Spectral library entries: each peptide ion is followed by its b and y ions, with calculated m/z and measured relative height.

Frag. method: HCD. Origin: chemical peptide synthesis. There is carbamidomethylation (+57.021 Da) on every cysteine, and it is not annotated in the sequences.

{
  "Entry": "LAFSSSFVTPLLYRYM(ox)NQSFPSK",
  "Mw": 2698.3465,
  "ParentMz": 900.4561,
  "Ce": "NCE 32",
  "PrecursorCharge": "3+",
  "m_z": [147.113, 185.128, 234.145, 331.198, 332.197, 419.229, 478.266, 565.298, 593.293, 637.303, 693.357, 775.377, 807.400, 880.445, 930.969, 980.503, 1054.038, 1097.554, 1141.070, 1184.586, 1185.085, 1258.120, 1436.663, 1549.747, 1759.884],
  "intensity": [9, 43, 11, 100, 26, 5, 16, 7, 2, 2, 2, 2, 3, 24, 21, 20, 11, 11, 11, 12, 14, 4, 2, 2, 5],
  "assignment": ["y1", "b2", "y2", "y3", "b3", "b4", "y4", "y5", "b6", "y10++", "y6", "y12++", "y7", "y14++", "y15++", "y16++", "y17++", "y18++", "y19++", "y20++", "b20++", "y21++", "y11", "y12", "y14"]
}

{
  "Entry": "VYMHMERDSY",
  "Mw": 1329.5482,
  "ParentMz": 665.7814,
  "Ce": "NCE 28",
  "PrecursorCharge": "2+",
  "m_z": [182.081, 263.139, 335.146, 394.180, 400.666, 469.195, 474.215, 531.238, 531.728, 534.716, 540.241, 575.244, 616.247, 662.279, 669.284, 791.321, 800.324, 937.383, 947.423, 1062.450, 1068.424, 1149.482, 1231.487],
  "intensity": [6, 56, 1, 3, 2, 98, 4, 18, 14, 100, 10, 23, 62, 8, 33, 4, 78, 76, 1, 2, 62, 2, 8],
  "assignment": ["y1", "b2", "y5++", "b3", "y6++", "y7++", "b7++", "b4", "b8++", "y8++", "y4", "b9++", "y9++", "b5", "y5", "b6", "y6", "y7", "b7", "b8", "y8", "b9", "y9"]
}

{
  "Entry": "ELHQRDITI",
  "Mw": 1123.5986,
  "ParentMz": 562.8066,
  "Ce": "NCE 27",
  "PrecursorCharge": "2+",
  "m_z": [132.102, 233.150, 243.134, 332.680, 346.234, 380.193, 390.193, 441.743, 446.735, 461.261, 497.259, 498.285, 508.251, 617.362, 664.353, 745.420, 779.379, 882.479, 892.464, 993.511],
  "intensity": [9, 34, 4, 1, 1, 17, 26, 100, 32, 1, 52, 15, 3, 14, 2, 35, 11, 22, 21, 7],
  "assignment": ["y1", "y2", "b2", "b5++", "y3", "b3", "b6++", "y7++", "b7++", "y4", "b8++", "y8++", "b4", "y5", "b5", "y6", "b6", "y7", "b7", "b8"]
}

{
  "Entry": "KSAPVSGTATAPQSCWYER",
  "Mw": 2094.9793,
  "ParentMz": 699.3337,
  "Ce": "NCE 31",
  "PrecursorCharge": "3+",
  "m_z": [175.119, 216.134, 287.171, 304.162, 364.701, 407.171, 450.743, 467.225, 483.293, 486.261, 514.716, 563.243, 570.325, 598.761, 627.346, 653.304, 728.394, 799.431, 813.335, 900.367, 971.516, 1028.425, 1125.478, 1196.515, 1297.563],
  "intensity": [11, 1, 5, 5, 4, 1, 5, 12, 8, 1, 2, 100, 4, 7, 5, 15, 9, 14, 15, 52, 40, 22, 93, 7, 3],
  "assignment": ["y1", "b2", "b3", "y2", "b8++", "y5++", "b10++", "y3", "b5", "b11++", "y7++", "y8++", "b6", "y9++", "b7", "y4", "b8", "b9", "y5", "y6", "b11", "y7", "y8", "y9", "y10"]
}

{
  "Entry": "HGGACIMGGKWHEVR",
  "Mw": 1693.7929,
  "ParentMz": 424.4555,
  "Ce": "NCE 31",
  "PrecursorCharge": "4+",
  "m_z": [175.119, 195.088, 242.092, 252.109, 274.187, 323.146, 363.688, 403.230, 427.735, 456.246, 483.177, 484.757, 540.289, 550.277, 596.261, 606.819, 726.368, 968.506],
  "intensity": [33, 18, 8, 14, 36, 39, 5, 27, 4, 8, 100, 88, 64, 66, 37, 4, 77, 12],
  "assignment": ["y1", "b2", "b5++", "b3", "y2", "b4", "y5++", "y3", "y6++", "y7++", "b5", "y8++", "y4", "y9++", "b6", "y10++", "y5", "y8"]
}

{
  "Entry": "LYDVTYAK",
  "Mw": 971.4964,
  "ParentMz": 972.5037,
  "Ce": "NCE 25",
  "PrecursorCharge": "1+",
  "m_z": [147.113, 218.150, 277.155, 381.213, 482.261, 581.329, 696.356],
  "intensity": [50, 46, 100, 49, 36, 64, 22],
  "assignment": ["y1", "y2", "b2", "y3", "y4", "y5", "y6"]
}

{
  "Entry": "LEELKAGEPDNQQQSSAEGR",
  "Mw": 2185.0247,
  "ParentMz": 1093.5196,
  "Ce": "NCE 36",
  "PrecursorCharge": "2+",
  "m_z": [175.119, 232.140, 243.134, 361.183, 372.177, 432.220, 485.261, 519.252, 606.284, 613.356, 658.795, 684.393, 734.343, 741.414, 851.393, 862.401, 870.457, 907.935, 990.460, 1082.536, 1104.503, 1219.530, 1316.583, 1445.625, 1502.647, 1573.684, 1701.779],
  "intensity": [8, 27, 98, 7, 100, 9, 13, 11, 18, 4, 4, 16, 12, 6, 7, 10, 9, 3, 8, 2, 44, 4, 94, 8, 42, 42, 10],
  "assignment": ["y1", "y2", "b2", "y3", "b3", "y4", "b4", "y5", "y6", "b5", "y12++", "b6", "y7", "b7", "y16++", "y8", "b8", "y17++", "y9", "b10", "y10", "y11", "y12", "y13", "y14", "y15", "y16"]
}

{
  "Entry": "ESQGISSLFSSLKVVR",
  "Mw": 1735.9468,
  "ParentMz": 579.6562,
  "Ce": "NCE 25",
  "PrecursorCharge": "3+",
  "m_z": [175.119, 217.082, 345.140, 351.237, 394.753, 402.162, 468.287, 515.246, 524.829, 568.345, 611.861, 668.403, 696.914, 760.943, 788.499, 804.459, 935.567],
  "intensity": [1, 2, 1, 1, 2, 1, 3, 1, 4, 12, 100, 12, 50, 10, 2, 2, 1],
  "assignment": ["y1", "b2", "b3", "y6++", "y7++", "b4", "y8++", "b5", "y9++", "y10++", "y11++", "y12++", "y13++", "y14++", "y7", "y15++", "y8"]
}

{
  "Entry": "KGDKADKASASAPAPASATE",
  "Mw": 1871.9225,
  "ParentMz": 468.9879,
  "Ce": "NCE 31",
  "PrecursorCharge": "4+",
  "m_z": [148.060, 186.124, 249.108, 301.151, 320.145, 372.206, 377.532, 407.725, 409.882, 429.246, 433.561, 451.241, 465.912, 486.759, 489.591, 500.283, 530.275, 565.794, 575.267, 614.320, 615.310, 649.839, 698.365, 733.884, 743.357, 777.400, 812.918, 814.442, 901.474, 972.511, 1059.543, 1130.580, 1298.670],
  "intensity": [63, 2, 27, 3, 1, 1, 3, 2, 7, 3, 5, 3, 4, 9, 2, 4, 9, 70, 14, 11, 5, 100, 3, 12, 3, 5, 2, 2, 2, 4, 1, 4, 2],
  "assignment": ["y1", "b2", "y2", "b3", "y3", "b7++", "b12+++", "b8++", "b13+++", "b4", "b14+++", "b9++", "b15+++", "b10++", "b16+++", "b5", "b11++", "b12++", "y6", "b13++", "b6", "b14++", "b15++", "b16++", "y8", "b17++", "b18++", "b8", "b9", "b10", "b11", "b12", "b14"]
}

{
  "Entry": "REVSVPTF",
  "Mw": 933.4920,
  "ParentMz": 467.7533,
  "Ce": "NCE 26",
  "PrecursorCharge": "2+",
  "m_z": [166.086, 267.134, 286.164, 334.690, 364.187, 385.214, 385.219, 463.255, 472.251, 571.320, 668.373, 769.420],
  "intensity": [21, 4, 1, 3, 30, 4, 4, 1, 4, 100, 1, 28],
  "assignment": ["y1", "y2", "b5++", "b6++", "y3", "b7++", "b3", "y4", "b4", "b5", "b6", "b7"]
}

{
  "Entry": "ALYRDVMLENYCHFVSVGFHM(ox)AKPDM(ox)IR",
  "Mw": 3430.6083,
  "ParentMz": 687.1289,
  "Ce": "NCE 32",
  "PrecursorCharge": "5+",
  "m_z": [175.119, 185.128, 288.203, 310.164, 324.163, 359.698, 435.238, 497.246, 546.281, 565.776, 619.320, 635.315, 639.310, 647.318, 667.821, 688.659, 718.388, 760.871, 781.027, 810.405, 824.042, 833.379, 846.450, 849.429, 861.736, 862.729, 883.939, 952.469, 962.513, 1091.555],
  "intensity": [36, 23, 4, 5, 9, 11, 13, 18, 5, 17, 34, 19, 9, 47, 20, 7, 94, 22, 13, 23, 17, 8, 24, 100, 12, 9, 18, 15, 32, 13],
  "assignment": ["y1", "b2", "y2", "b5++", "y5++", "b6++", "y3", "y8++", "b9++", "y9++", "b5", "y16+++", "y10++", "y5", "y11++", "y17+++", "b6", "y13++", "y19+++", "y14++", "y20+++", "b13++", "y7", "b7", "y21+++", "b21+++", "y15++", "y16++", "b8", "b9"]
}

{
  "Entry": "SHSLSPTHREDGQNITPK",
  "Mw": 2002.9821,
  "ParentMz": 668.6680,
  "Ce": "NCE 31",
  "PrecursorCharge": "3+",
  "m_z": [147.113, 225.098, 244.166, 312.130, 345.213, 512.246, 624.292, 716.832, 746.879, 773.853, 790.395, 830.395, 846.937, 872.447, 880.919, 890.453],
  "intensity": [23, 100, 79, 23, 10, 5, 6, 7, 16, 23, 15, 6, 16, 12, 8, 79],
  "assignment": ["y1", "b2", "y2", "b3", "y3", "b5", "b11++", "b13++", "y13++", "b14++", "y14++", "b15++", "y15++", "y8", "b16++", "y16++"]
}

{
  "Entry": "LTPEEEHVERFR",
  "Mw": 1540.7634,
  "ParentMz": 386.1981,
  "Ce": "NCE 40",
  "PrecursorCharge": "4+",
  "m_z": [175.119, 215.139, 304.169, 322.187, 353.703, 422.233, 441.234, 486.754, 551.275, 615.797],
  "intensity": [100, 24, 10, 22, 26, 48, 9, 34, 52, 80],
  "assignment": ["y1", "b2", "y4++", "y2", "y5++", "y6++", "b4", "y7++", "y8++", "y9++"]
}

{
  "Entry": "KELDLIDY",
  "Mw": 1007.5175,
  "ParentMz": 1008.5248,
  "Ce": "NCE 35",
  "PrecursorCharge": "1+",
  "m_z": [182.081, 258.145, 297.108, 371.229, 410.192, 486.256, 523.276, 599.340, 712.424, 751.387, 827.451],
  "intensity": [4, 36, 8, 83, 4, 100, 1, 94, 48, 1, 26],
  "assignment": ["y1", "b2", "y2", "b3", "y3", "b4", "y4", "b5", "b6", "y6", "b7"]
}